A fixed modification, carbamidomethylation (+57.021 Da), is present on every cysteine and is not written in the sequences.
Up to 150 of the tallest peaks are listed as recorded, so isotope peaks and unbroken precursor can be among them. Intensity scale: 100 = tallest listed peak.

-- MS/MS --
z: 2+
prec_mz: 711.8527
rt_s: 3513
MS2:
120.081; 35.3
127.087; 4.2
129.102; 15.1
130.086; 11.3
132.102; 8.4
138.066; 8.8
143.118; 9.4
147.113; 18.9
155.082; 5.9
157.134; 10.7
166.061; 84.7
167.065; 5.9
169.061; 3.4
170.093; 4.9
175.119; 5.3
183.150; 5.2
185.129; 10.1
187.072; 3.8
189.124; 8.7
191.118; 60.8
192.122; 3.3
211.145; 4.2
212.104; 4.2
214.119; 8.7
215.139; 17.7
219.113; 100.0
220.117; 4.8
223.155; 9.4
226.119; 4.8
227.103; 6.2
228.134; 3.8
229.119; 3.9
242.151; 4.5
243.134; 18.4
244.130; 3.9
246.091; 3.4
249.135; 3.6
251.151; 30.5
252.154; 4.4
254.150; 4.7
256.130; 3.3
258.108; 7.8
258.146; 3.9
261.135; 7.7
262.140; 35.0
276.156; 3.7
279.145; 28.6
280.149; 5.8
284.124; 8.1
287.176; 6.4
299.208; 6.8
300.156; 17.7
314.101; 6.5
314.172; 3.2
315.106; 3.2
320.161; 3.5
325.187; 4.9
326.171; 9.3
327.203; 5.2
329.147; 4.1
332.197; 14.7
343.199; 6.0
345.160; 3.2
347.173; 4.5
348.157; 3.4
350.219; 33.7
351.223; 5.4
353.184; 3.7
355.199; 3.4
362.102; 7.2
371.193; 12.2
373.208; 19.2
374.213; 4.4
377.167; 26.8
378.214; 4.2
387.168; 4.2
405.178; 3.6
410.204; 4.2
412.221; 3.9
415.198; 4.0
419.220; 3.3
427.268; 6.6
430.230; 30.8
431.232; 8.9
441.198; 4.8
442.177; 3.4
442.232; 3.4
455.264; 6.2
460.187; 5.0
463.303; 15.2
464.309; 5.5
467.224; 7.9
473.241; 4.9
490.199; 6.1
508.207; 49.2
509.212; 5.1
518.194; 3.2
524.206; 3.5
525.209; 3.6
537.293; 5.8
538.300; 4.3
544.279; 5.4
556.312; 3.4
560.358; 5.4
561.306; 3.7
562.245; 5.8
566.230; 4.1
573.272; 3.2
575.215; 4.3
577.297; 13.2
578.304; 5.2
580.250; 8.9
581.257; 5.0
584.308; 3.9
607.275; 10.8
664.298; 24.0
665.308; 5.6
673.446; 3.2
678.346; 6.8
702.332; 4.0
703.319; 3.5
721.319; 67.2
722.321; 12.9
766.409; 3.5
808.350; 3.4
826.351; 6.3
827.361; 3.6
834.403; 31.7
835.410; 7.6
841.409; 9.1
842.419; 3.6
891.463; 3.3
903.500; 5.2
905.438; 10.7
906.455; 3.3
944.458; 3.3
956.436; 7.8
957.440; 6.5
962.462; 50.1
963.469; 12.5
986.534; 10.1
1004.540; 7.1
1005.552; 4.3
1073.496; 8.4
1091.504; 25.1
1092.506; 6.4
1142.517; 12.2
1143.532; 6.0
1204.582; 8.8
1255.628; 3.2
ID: FALEGALGGVMDDK
Conf.: 0.99
Mods: none
Monoisotopic mass: 1421.6861 Da
Precursor error: +3.4 ppm
Bonds covered: 12 of 13
Species: Homo sapiens
Observed mass: 1421.691 Da
Order taken from the database: F1-A2
Identified fragments:
120.081  F immonium
129.102  y1-18
130.086  y1-17
147.113  y1
157.134  internal-AL-28
169.061  internal-EG-18
185.129  internal-AL
187.072  internal-EG
191.118  a2
192.122  a2+i
214.119  internal-GGV
215.139  internal-LE-28
219.113  b2
220.117  b2+i
228.134  internal-LGG
242.151  internal-GAL
243.134  internal-LE
244.130  y2-18
258.108  internal-EGA
262.140  y2
300.156  internal-LEG
314.172  internal-ALE
327.203  internal-LGGV
332.197  b3
345.160  internal-GGVM
362.102  internal-MDD
371.193  internal-ALEG
377.167  y3
490.199  y4-18
508.207  y4
509.212  y4+i
607.275  y5
664.298  y6
721.319  y7
722.321  y7+i
834.403  y8
835.410  y8+i
905.438  y9
944.458  y10-18
962.462  y10
963.469  y10+i
1073.496  y11-18
1091.504  y11
1092.506  y11+i
1204.582  y12

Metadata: Origin (species): Homo sapiens. Experimental condition: clinical group: histologically normal; time: adult; material: monocytes; extract: basic reversed-phase peptide fractionation; method: basic reversed-phase fractionation, LTQ Orbitrap Elite; fraction: 25. Fragmentation mode: HCD.